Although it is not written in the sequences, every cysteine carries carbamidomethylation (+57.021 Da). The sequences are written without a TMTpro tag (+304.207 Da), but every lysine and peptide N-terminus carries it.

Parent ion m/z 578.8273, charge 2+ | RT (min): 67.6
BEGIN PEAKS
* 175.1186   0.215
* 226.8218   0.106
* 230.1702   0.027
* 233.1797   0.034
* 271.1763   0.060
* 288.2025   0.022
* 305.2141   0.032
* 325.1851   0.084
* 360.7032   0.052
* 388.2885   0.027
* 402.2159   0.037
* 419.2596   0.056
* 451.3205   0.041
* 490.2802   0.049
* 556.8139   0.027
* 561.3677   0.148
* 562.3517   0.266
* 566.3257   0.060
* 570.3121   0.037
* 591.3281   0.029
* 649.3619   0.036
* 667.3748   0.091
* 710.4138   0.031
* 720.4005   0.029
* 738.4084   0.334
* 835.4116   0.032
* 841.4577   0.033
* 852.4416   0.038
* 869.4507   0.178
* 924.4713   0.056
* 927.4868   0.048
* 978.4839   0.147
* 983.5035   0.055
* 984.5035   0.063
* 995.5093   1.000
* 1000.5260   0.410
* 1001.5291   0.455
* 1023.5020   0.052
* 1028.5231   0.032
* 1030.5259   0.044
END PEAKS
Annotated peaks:
175.1186,y1
271.1763,y2-17
288.2025,y2
305.2141,intact tag
402.2159,y3-17
419.2596,b1
490.2802,y4
566.3257,b2
570.3121,precursor-17(2+)
591.3281,y5
649.3619,b3-18
667.3748,b3
710.4138,a4
720.4005,b4-18
738.4084,b4
841.4577,a5
869.4507,b5
ID: NFTAMLR 99%
Chemical formula: C45[13C]7H86N12[15N]2O13S
Error: +0.5 ppm
Bonds covered: 6 of 6
Organism: Bdellovibrio bacteriovorus
Measured neutral mass: 1155.640 Da
Order taken from the database: none

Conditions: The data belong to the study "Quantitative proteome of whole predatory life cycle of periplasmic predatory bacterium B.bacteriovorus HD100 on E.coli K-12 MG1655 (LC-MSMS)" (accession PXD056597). Derived from Bdellovibrio bacteriovorus HD100. The sample: strain: HD100 and K-12 MG1655; material: cell pellet; genotype: wild type; medium: Ca/HEPES buffer. The peptides come from proteins digested with trypsin. Source instrument: Orbitrap Fusion Lumos.